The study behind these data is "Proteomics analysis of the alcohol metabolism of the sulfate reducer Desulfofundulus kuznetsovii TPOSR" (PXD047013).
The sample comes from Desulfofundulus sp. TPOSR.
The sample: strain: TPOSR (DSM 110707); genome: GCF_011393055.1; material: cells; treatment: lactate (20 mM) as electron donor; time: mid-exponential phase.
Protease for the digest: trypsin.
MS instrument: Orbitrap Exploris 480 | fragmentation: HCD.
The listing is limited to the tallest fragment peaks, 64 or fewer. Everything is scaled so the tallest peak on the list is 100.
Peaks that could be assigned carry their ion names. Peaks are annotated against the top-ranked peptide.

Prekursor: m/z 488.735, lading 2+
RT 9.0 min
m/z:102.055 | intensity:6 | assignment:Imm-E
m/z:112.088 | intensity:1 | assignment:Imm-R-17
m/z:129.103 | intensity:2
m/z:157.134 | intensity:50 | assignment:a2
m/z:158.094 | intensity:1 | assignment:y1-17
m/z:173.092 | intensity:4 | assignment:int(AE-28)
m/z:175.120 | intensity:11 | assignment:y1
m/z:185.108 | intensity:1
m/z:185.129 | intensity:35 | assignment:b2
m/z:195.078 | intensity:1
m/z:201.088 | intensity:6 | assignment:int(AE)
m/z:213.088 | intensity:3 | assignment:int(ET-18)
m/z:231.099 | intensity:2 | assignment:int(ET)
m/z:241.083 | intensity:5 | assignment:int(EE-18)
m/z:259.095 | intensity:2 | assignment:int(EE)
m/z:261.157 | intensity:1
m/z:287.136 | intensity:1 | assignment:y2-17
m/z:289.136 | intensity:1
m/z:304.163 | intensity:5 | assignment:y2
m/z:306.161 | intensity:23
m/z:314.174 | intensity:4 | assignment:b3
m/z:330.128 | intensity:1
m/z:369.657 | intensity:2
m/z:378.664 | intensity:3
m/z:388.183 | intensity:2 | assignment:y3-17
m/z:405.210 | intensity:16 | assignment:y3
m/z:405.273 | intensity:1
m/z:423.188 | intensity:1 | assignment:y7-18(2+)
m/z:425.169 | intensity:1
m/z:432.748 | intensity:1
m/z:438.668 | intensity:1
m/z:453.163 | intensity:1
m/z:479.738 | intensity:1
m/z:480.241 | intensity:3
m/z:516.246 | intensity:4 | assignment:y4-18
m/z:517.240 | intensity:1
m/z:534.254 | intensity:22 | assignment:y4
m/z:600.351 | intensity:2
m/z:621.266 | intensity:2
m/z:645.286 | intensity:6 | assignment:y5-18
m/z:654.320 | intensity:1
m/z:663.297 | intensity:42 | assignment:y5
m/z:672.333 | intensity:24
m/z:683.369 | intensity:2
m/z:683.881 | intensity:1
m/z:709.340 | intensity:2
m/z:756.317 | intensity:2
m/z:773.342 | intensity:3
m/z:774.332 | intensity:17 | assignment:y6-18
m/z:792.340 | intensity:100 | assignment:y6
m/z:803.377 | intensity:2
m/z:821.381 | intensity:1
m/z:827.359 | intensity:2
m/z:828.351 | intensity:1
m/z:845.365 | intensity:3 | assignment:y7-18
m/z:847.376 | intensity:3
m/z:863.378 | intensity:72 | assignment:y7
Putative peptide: LAEEETER, 99%
Modifications: none | Matched intensity: 82% | Bond coverage: 7 of 7 | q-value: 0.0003 | Source protein: ATP-dependent Clp protease ATP-binding subunit ClpC (SAMN02745219_02750, A0A1M6JZ95) | Neutral mass: 975.455 Da | Order taken from the database: none